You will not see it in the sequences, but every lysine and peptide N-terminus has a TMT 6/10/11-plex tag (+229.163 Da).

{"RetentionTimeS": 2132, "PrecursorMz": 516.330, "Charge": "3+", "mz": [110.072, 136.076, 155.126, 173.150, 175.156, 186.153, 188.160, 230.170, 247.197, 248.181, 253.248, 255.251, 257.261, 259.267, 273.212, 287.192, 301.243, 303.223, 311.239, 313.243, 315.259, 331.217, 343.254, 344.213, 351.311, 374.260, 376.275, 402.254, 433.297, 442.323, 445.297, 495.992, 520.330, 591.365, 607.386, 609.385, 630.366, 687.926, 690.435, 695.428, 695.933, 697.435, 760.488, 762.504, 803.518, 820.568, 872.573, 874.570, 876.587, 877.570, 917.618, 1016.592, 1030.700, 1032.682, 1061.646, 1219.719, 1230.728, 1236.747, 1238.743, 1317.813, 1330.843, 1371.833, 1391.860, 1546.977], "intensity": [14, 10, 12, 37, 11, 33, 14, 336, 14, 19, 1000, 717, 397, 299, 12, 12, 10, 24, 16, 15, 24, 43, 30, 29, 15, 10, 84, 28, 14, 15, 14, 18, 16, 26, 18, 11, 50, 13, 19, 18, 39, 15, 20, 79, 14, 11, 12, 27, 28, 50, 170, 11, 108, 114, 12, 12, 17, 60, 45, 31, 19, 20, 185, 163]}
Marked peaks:
* 376.275 = y1 +K
* 820.568 = y3 +SK
* 917.618 = y4 +P
* 1030.700 = y5 +L
* 331.217 = b1 +T
* 402.254 = b2 +A
* 630.366 = b4 +DL
* 303.223 = a1
* 374.260 = a2
* 1546.977 = parent
* 230.170 = tag ion
Best match: TADLPSKK
Estimated confidence: fairly confident
Alternative assignments: none close
Mods: only the fixed ones | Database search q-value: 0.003 | Protein's organism: Pisum sativum | Specificity: one end was not made by the enzyme

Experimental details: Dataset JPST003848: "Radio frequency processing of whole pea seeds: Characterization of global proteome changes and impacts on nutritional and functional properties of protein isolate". Biological source: Lathyrus oleraceus subsp. oleraceus. The sample: material: seed protein isolate. Protease: trypsin. The data come from Q Exactive.